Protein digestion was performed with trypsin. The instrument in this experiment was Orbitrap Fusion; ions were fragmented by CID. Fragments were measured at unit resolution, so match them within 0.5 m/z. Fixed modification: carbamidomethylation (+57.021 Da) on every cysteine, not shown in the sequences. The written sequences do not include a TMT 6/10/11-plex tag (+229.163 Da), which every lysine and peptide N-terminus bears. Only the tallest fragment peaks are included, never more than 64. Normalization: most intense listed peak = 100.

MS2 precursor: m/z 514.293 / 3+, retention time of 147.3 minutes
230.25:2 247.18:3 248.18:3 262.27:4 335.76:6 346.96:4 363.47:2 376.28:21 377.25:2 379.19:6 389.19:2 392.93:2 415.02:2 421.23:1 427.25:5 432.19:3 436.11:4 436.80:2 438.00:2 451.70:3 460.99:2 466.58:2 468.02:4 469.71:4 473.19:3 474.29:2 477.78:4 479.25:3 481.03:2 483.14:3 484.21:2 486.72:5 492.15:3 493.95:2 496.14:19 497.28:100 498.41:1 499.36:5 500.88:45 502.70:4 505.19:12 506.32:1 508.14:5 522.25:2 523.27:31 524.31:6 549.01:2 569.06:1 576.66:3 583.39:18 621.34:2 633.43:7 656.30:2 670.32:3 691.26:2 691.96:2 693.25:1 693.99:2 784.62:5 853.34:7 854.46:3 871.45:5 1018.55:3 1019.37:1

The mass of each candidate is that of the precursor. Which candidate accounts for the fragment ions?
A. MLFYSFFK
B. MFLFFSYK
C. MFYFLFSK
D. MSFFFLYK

Option: A; peptide: MLFYSFFK. Ion matches (b and y): 12 for A, 4 for B, 3 for C and 1 for D.

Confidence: 0.99
Ion assignments:
376.28,y1
523.27,y2
670.32,y3
379.19,y4++
460.99,y5++
621.34,b3
784.62,b4
871.45,b5
1018.55,b6
583.39,b7++
505.19,y2-H2O
500.88,b6-H2O++
377.25,y1 13C
506.32,y2-H2O 13C
524.31,y2 13C
1019.37,b6 13C